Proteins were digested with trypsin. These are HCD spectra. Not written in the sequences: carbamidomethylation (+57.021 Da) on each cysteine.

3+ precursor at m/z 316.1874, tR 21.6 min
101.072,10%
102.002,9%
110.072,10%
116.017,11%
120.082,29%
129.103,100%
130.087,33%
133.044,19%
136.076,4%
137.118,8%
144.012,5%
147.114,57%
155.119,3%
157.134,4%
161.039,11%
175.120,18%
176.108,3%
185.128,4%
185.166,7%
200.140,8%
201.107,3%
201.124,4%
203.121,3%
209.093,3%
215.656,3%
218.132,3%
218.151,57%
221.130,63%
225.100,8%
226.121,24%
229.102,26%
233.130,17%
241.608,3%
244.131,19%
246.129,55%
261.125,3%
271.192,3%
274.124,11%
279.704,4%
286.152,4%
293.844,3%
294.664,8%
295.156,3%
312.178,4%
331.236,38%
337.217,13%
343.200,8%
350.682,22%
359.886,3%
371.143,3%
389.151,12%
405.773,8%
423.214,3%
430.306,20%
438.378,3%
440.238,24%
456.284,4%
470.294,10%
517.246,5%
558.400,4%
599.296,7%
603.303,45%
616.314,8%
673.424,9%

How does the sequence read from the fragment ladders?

Precursor m/z = 316.1874, charge = 3+, neutral mass = 945.540 Da.

y series, read from the C-terminus, starting from water plus a proton (19.018):
y1 147.114: +128.096 = K
y2 218.151: +71.037 = A
y3 331.236: +113.085 = L/I
y4 430.306: +99.070 = V
y5 558.400: +128.094 = K
y6 673.424: +115.024 = D
From the last y ion to the whole peptide (MH+): 273.12 = maybe C(+57.02) + L/I, or S + W; order not shown

With a proton (1.007) as the starting point, the b ladder from the N-terminus reads:
b2 274.124: +273.117 = maybe C(+57.02) + L/I, or S + W; order not shown
b3 389.151: +115.027 = D
b4 517.246: +128.095 = K
b5 616.314: +99.068 = V
End of the b ladder to MH+ - H2O: 312.22 = a gap, left open

From these steps alone: <273.117>DKVLAK. L = Leu or Ile.

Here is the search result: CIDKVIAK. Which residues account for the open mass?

273.117 = C[Carbamidomethyl]I (calculated 273.115)
Calculated mass 945.532 Da; observed 945.540 Da.

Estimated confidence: 99%
Annotated peaks: 129.103 [y1-H2O] | 130.087 [y1-NH3] | 133.044 [a1] | 147.114 [y1] | 200.140 [y2-H2O] | 201.124 [y2-NH3] | 215.656 [y4++] | 218.151 [y2] | 246.129 [a2] | 271.192 [y5-NH3++] | 274.124 [b2] | 279.704 [y5++] | 331.236 [y3] | 337.217 [y6++] | 343.200 [internal DKV] | 371.143 [b3-H2O] | 389.151 [b3] | 430.306 [y4] | 456.284 [internal IDKV] | 517.246 [b4] | 558.400 [y5] | 599.296 [b5-NH3] | 616.314 [b5] | 673.424 [y6]